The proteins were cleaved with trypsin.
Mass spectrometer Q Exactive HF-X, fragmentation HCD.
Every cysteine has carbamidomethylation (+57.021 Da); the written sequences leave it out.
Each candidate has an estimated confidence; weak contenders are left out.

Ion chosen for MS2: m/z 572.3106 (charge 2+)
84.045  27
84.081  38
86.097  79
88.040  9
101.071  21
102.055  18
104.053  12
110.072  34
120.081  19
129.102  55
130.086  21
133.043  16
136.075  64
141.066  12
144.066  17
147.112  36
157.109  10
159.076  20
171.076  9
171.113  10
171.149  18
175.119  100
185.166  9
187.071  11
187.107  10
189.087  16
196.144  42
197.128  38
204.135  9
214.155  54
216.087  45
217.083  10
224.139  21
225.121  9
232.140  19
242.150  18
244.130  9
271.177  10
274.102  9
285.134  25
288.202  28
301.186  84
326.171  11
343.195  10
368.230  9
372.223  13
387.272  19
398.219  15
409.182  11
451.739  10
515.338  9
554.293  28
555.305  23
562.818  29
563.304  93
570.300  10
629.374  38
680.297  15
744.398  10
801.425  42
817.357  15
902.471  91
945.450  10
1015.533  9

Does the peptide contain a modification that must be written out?
The answer is no.

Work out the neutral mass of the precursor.
With 1.00728 as the proton mass, (m/z − 1.00728) × 2 = 1142.607 Da.

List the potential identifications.
QLTGDNQVLR
P(correct): 0.99
Could also be: none

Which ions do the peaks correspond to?
84.045,imm Q-NH3
86.097,imm L/I
88.040,imm D
101.071,a(1)
141.066,internal-TG-H2O
157.109,y(1)-H2O
159.076,internal-TG
175.119,y(1)
214.155,a(2)
224.139,b(2)-H2O
225.121,b(2)-NH3
242.150,b(2)
271.177,y(2)-NH3
274.102,internal-TGD
288.202,y(2)
326.171,b(3)-NH3
343.195,b(3)
387.272,y(3)
451.739,y(8)²⁺
515.338,y(4)
563.304,precursor-H2O²⁺
629.374,y(5)
744.398,y(6)
801.425,y(7)
902.471,y(8)